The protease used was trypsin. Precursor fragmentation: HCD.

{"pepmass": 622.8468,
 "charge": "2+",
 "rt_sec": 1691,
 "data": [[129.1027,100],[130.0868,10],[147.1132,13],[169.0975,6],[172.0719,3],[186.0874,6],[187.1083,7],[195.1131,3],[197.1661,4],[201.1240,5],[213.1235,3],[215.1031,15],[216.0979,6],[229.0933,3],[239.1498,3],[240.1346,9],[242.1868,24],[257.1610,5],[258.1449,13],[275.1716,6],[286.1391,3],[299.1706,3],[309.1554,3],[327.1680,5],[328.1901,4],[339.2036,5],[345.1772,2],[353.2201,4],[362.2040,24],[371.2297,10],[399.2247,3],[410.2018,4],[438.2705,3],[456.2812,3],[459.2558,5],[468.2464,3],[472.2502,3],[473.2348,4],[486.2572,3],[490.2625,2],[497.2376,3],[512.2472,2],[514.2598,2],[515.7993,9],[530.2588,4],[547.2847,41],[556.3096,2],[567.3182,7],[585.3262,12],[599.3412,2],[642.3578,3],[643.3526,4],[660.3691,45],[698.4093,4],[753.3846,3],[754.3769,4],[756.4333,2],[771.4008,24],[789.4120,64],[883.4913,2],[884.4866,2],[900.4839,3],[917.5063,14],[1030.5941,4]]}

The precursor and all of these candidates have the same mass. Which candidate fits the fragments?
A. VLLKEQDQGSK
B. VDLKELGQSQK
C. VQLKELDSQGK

B

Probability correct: 99%
Labelled peaks: 147.11 -> y1, 275.17 -> y2, 362.20 -> y3, 490.26 -> y4, 547.28 -> y5, 660.37 -> y6, 789.41 -> y7, 917.51 -> y8, 459.26 -> y8(2+), 1030.59 -> y9, 515.80 -> y9(2+), 215.10 -> b2, 328.19 -> b3, 456.28 -> b4, 585.33 -> b5, 698.41 -> b6, 883.49 -> b8, 129.10 -> y1-H2O, 130.09 -> y1-NH3, 257.16 -> y2-H2O, 258.14 -> y2-NH3, 345.18 -> y3-NH3, 472.25 -> y4-H2O, 473.23 -> y4-NH3, 530.26 -> y5-NH3, 642.36 -> y6-H2O, 771.40 -> y7-H2O, 900.48 -> y8-NH3, 438.27 -> b4-H2O, 567.32 -> b5-H2O, 187.11 -> a2, 186.09 -> internal GQ, 216.10 -> internal QS, 242.19 -> internal LK, 299.17 -> internal LGQ, 353.22 -> internal LKE-H2O, 371.23 -> internal LKE, 486.26 -> internal DLKE, 884.49 -> b8+i